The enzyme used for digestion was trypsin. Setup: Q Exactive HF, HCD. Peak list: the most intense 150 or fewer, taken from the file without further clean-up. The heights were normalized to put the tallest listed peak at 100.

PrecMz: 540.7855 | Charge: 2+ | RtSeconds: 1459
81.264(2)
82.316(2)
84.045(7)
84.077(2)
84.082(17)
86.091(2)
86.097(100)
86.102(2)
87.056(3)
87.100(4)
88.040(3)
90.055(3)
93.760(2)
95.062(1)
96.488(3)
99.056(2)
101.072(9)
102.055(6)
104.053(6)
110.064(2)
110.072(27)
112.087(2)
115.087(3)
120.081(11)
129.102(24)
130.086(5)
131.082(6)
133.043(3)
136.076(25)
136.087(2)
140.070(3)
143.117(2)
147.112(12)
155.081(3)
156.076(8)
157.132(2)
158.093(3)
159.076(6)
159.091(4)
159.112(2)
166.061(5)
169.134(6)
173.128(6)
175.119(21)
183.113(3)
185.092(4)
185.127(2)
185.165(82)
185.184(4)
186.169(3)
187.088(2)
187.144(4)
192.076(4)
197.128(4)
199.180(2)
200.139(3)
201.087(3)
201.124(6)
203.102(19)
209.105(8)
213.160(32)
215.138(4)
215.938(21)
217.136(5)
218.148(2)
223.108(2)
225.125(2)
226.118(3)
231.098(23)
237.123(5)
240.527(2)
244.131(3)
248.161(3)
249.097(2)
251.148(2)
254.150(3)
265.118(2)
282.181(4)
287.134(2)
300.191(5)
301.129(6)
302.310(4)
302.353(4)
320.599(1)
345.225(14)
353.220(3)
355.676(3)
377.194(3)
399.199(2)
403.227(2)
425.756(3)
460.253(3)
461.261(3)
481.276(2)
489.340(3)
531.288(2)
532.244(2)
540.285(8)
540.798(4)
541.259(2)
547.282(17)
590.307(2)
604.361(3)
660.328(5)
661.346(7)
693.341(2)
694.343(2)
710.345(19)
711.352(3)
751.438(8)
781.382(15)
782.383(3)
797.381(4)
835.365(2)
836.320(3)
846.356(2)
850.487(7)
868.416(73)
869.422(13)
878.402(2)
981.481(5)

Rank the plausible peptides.
VLSAYSDAVR [99%]

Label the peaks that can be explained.
86.097 (imm. L/I); 87.100 (imm. L/I iso1); 88.040 (imm. D); 112.087 (imm. R-NH3); 131.082 (int. SA-CO); 136.076 (imm. Y); 158.093 (y1-NH3); 159.076 (int. SA); 173.128 (int. LS-CO); 175.119 (y1); 183.113 (int. LS-H2O); 185.165 (a2); 186.169 (a2 iso1); 201.124 (int. LS); 213.160 (b2); 282.181 (b3-H2O); 300.191 (b3); 345.225 (y3); 353.220 (b4-H2O); 355.676 (y6++); 460.253 (y4); 547.282 (y5); 710.345 (y6); 711.352 (y6 iso1); 781.382 (y7); 782.383 (y7 iso1); 868.416 (y8); 869.422 (y8 iso1)

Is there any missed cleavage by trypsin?
Missed cleavages: none.

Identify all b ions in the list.
b2 and b3.

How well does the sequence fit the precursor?
m/z calculated: 540.7878. Resulting error: -4.3 ppm.

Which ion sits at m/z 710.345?
m/z: 710.345 | Ion: y6 | Description: the last 6 residues (YSDAVR), charge 1+